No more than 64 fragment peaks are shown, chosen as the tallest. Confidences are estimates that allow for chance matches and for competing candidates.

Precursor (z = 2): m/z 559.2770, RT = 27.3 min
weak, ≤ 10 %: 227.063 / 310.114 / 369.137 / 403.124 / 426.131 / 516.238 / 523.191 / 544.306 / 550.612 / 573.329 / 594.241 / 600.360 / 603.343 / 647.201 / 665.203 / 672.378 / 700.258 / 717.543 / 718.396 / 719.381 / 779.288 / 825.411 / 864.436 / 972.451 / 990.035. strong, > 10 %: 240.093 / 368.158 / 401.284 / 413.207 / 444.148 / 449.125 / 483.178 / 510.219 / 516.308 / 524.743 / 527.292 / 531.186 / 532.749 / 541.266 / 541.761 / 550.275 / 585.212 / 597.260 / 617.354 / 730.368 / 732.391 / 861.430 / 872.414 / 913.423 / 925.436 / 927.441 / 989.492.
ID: QQEDTDLLR (very high, 99%)
Modified residues: none
Chemical formula: C45H76N14O19
Mass error: -1.5 ppm
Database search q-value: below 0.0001
Taxon: Flavobacterium johnsoniae
Precursor neutral mass: 1116.539 Da
Labelled peaks: 401.284 y3, 516.308 y4, 617.354 y5, 732.391 y6, 861.430 y7, 989.492 y8, 972.451 y8-NH3, 368.158 b3-H2O, 369.137 b3-NH3, 483.178 b4-H2O, 585.212 b5-NH3, 925.436 b8-H2O, 550.275 p-H2O²⁺

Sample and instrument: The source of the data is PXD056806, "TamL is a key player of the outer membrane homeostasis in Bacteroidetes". organism=Flavobacterium johnsoniae. Sample conditions: medium: CYE medium. Protease used: trypsin. Spectra were acquired on timsTOF Pro.